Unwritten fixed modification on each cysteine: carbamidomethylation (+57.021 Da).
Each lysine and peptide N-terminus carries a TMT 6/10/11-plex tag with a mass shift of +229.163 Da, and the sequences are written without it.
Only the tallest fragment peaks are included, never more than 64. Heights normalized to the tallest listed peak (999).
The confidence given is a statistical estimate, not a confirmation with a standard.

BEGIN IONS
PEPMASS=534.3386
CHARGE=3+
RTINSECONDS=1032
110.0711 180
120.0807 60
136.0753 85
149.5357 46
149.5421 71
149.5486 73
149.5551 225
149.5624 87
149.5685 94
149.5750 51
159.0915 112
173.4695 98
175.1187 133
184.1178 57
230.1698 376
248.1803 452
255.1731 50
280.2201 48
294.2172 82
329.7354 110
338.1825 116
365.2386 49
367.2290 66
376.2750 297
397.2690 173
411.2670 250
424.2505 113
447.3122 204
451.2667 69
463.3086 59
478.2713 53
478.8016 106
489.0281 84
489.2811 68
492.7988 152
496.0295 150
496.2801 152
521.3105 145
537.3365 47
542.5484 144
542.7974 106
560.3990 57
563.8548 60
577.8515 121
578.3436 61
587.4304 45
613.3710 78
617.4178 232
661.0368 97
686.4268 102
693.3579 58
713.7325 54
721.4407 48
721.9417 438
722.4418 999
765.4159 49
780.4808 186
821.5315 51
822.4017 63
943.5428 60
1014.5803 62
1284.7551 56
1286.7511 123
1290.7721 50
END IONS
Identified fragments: 376.28 = y1 +K; 447.31 = y2 +A; 560.40 = y3 +L; 617.42 = y4 +G; 780.48 = y5 +Y; 943.54 = y6 +Y; 1014.58 = y7 +A; 587.43 = b1 +K; 294.22 = b1^2+; 329.74 = b2^2+ +A; 821.53 = b3 +Y; 411.27 = b3^2+; 492.80 = b4^2+ +Y; 521.31 = b5^2+ +G; 577.85 = b6^2+ +L; 613.37 = b7^2+ +A; 136.08 = imm. Y; 230.17 = tag ion
Candidate: KAYYGLAK
Posterior probability: 99%
Mods: only the fixed ones; Calculated monoisotopic mass: 1599.9957 Da; Intensity explained: 31%; Backbone bonds with an ion: 7 of 7

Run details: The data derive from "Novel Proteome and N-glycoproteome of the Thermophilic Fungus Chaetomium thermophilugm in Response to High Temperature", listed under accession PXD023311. organism=Thermochaetoides thermophila. Cleaved with trypsin. Spectra from Q Exactive Plus, fragmentation method HCD.